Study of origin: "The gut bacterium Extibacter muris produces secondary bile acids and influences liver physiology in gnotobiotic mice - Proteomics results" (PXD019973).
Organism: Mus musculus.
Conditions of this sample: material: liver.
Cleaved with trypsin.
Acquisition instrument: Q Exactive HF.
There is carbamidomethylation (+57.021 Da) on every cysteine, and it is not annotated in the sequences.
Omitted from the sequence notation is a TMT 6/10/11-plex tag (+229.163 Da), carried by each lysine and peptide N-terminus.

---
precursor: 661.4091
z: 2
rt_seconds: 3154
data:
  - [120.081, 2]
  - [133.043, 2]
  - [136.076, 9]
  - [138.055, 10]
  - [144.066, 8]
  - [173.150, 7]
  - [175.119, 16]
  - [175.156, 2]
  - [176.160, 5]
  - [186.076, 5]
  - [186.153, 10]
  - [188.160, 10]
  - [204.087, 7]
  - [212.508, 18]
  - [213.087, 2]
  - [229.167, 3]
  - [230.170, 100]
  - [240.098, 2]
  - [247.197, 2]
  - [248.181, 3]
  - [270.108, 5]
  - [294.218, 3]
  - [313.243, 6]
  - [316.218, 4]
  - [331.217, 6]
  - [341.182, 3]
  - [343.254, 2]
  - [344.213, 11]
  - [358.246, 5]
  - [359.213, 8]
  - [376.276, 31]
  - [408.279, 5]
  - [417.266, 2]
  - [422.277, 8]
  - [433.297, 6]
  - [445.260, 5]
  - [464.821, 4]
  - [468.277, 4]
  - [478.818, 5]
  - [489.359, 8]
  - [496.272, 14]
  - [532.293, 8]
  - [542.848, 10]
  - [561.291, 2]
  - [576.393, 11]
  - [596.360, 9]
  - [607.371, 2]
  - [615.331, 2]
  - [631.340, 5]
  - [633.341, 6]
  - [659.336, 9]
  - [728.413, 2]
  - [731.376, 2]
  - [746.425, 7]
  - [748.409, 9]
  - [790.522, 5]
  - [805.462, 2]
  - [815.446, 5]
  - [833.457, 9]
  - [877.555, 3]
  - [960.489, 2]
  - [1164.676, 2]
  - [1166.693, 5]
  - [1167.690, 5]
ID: NTSTLSLK, probability 99%
Molecular formula: C52[13C]8H106N12[15N]2O18 | Theoretical neutral mass: 1320.8019 Da | Matched intensity: 45% | Cleavages seen: 7 of 7 | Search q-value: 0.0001 | Protein: TLC domain-containing protein 2 (Tlcd2, Q8VC26) | Residues: 249-256 | Measured neutral mass: 1320.804 Da
Interpreted peaks:
376.276	y1+
489.359	y2+
576.393	y3+
790.522	y5+
877.555	y6+
344.213	b1+
445.260	b2+
532.293	b3+
633.341	b4+
746.425	b5+
833.457	b6+
615.331	b4-H2O+
728.413	b5-H2O+
815.446	b6-H2O+
316.218	a1+
417.266	a2+
805.462	a6+
230.170	cleaved tag